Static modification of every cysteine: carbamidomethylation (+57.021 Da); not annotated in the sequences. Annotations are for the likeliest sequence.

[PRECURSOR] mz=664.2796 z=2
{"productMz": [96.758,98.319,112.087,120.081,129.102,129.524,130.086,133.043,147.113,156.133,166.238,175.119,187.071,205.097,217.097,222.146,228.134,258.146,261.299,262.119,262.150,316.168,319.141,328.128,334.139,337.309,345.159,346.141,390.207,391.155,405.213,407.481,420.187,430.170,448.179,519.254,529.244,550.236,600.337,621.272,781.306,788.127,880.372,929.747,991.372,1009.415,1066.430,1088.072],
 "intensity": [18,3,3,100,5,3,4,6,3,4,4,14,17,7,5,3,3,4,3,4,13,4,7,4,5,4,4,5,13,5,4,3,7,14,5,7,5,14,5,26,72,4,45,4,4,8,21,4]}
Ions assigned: y1 = 175.12, y2 = 262.15, y3 = 390.21, y4 = 550.24, y5 = 621.27, y6 = 781.31, y6^2 = 391.16, y7 = 880.37, y8 = 1009.42, y9 = 1066.43, b3 = 262.12, b4 = 319.14, b5 = 448.18, b5-H2O = 430.17, b6-H2O = 529.24, a5 = 420.19, internal GE = 187.07, internal GF = 205.10, internal FGE = 334.14, immonium R-NH3 = 112.09, immonium F = 120.08, immonium C(cam) = 133.04
Putative peptide: GGFGEVCACQSR [0.99]
Error: +0.1 ppm | Protein match: G protein-coupled receptor kinase (TRIADDRAFT_28308, B3S3B4) | Observed mass: 1326.545 Da | Residues whose order the peaks leave open: G1-F3

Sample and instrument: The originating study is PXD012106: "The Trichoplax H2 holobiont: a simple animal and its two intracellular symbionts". Taxon: Trichoplax sp. H2. The proteins underwent trypsin digestion. Instrument: Q Exactive (fragmentation by HCD).